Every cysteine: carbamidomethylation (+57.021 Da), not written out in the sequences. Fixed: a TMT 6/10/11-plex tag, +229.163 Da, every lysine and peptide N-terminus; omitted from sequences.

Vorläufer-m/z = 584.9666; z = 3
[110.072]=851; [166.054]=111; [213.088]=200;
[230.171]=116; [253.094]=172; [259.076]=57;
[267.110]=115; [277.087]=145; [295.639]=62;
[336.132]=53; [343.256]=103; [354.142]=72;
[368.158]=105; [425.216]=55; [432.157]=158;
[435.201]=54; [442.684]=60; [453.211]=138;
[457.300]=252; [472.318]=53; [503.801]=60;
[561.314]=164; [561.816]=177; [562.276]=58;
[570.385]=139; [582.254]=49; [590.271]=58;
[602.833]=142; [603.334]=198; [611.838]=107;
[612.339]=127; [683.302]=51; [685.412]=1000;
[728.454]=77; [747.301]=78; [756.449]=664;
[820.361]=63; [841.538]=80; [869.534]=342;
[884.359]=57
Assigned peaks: immonium H 110.072, y1 166.054, tag ion 230.171, internal-HD 253.094, internal-HE 267.110, y2-H2O 277.087, internal-HDT-H2O 336.132, b1 343.256, internal-HDT 354.142, y3-CH4SO 368.158, y3 432.157, y7^2+ 442.684, internal-HDTV 453.211, b2 457.300, b7^2+ 503.801, b8^2+ 561.314, b8^2+ 13C 561.816, b3 570.385, b9-H2O^2+ 602.833, b9-H2O^2+ 13C 603.334, b9^2+ 611.838, b9^2+ 13C 612.339, y6-CH4SO 683.302, b4 685.412, a5 728.454, y6 747.301, b5 756.449, y7-CH4SO 820.361, a6 841.538, b6 869.534, y7 884.359
Peptide candidates:
- LNLDAIHDTVHEM[Oxidation] (confident)
Chemical formula: C72[13C]4H122N19[15N]O25S
Precursor mass error: +3.7 ppm
Taxon: Desulfitobacterium hafniense
Measured neutral mass: 1751.878 Da
Peptide ends: one end was not made by the enzyme

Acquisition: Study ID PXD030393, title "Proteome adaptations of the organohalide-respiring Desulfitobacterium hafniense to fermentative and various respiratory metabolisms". Biological source: Desulfitobacterium hafniense DCB-2. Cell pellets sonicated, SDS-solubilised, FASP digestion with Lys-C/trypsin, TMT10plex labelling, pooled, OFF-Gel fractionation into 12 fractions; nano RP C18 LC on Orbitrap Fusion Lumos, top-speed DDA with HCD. Recorded for this sample: strain: DCB-2; material: cells; extract: OFF-Gel peptide fraction; fraction: 02. Digestion was done with trypsin. Recorded with HCD fragmentation (instrument: Orbitrap Fusion Lumos).